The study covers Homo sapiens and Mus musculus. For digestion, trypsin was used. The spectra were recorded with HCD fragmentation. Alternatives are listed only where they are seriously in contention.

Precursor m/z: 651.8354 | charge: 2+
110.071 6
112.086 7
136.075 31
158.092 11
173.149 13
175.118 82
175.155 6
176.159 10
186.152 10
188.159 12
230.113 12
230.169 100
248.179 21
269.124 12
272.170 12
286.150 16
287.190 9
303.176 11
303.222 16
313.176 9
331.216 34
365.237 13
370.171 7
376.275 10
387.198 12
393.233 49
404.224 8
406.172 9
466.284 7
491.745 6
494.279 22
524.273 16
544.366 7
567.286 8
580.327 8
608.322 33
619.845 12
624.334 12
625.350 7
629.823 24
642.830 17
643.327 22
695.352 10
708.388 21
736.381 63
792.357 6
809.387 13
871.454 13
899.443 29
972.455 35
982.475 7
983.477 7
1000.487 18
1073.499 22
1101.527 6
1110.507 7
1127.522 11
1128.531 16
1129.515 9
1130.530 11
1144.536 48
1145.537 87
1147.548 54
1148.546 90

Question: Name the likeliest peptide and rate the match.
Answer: [TMT6plex]-TYNQYTQR, probability 0.99

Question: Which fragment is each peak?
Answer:
- 230.169: cleaved tag
- 175.118: y(1)
- 736.381: b(4)
- 972.455: y(7)
- 331.216: b(1)
- 608.322: b(3)
- 136.075: immonium Y
- 899.443: b(5)
- 494.279: b(2)
- 643.327: parent-H2O++ iso1
- 708.388: a(4)
- 1000.487: b(6)
- 642.830: parent-H2O++
- 286.150: y(2)-NH3
- 303.222: a(1)
- 871.454: a(5)
- 809.387: y(6)
- 230.113: internal TQ
- 387.198: y(3)-NH3
- 158.092: y(1)-NH3
- 303.176: y(2)
- 406.172: internal YNQ
- 567.286: y(4)
- 404.224: y(3)
- 580.327: a(3)
- 983.477: b(6)-H2O iso1
- 982.475: b(6)-H2O
- 466.284: a(2)
- 112.086: immonium R-NH3
- 792.357: y(6)-NH3

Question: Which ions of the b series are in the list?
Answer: b1, b2, b3, b4, b5 and b6.

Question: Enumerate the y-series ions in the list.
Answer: y1, y2, y3, y4, y6 and y7.

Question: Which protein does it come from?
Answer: Fibronectin (Fn1, P11276, Mus musculus), residues 2440 to 2447.

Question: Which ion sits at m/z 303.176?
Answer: The peak at m/z 303.176 belongs to y(2), i.e. the last 2 residues (QR), charge 1+.